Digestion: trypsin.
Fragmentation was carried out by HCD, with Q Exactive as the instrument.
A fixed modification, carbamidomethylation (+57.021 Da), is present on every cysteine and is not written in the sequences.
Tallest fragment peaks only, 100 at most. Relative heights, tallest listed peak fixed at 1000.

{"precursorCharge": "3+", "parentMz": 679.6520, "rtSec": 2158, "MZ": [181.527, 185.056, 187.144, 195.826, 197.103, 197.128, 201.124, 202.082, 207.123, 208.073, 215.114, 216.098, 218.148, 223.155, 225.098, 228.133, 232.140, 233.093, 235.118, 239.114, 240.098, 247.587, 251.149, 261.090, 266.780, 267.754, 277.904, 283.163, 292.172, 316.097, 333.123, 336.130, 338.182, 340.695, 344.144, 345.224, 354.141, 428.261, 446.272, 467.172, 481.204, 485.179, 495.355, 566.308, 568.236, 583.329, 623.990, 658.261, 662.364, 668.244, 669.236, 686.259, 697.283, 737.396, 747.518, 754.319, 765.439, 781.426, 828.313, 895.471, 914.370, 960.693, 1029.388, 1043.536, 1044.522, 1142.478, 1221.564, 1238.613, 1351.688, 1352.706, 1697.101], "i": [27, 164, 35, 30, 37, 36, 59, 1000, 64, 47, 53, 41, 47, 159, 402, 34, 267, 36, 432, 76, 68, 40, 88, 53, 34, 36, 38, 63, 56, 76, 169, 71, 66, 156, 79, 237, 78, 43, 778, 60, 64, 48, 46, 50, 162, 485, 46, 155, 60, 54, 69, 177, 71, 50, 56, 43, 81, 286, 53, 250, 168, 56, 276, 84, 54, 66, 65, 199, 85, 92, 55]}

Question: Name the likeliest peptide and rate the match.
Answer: SNMESHLDDLNTPHTIGR (confident, 99%)

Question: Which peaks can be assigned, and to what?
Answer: y2 at 232.140, y3 at 345.224, y4 at 446.272, y5 at 583.329, y5++ at 292.172, y6++ at 340.695, y7 at 781.426, y8 at 895.471, y11 at 1238.613, y12 at 1351.688, b2 at 202.082, b3 at 333.123, b6 at 686.259, b8 at 914.370, b9 at 1029.388, b10 at 1142.478, y2-NH3 at 215.114, y4-H2O at 428.261, y5-NH3 at 566.308, y5-H2O++ at 283.163, y6-H2O at 662.364, b2-NH3 at 185.056, b3-NH3 at 316.097, b6-H2O at 668.244, b6-NH3 at 669.236, a6 at 658.261, internal SH-CO at 197.103, internal PH-CO at 207.123, internal NT at 216.098, internal HL-CO at 223.155, internal SH at 225.098, internal LN at 228.133, internal ME-CO at 233.093, internal PH at 235.118, internal HT at 239.114, internal HL at 251.149, internal ME at 261.090, internal ESH-H2O at 336.130, internal SHL at 338.182, internal LDD at 344.144, internal ESH at 354.141, internal HLDD at 481.204, internal MESH at 485.179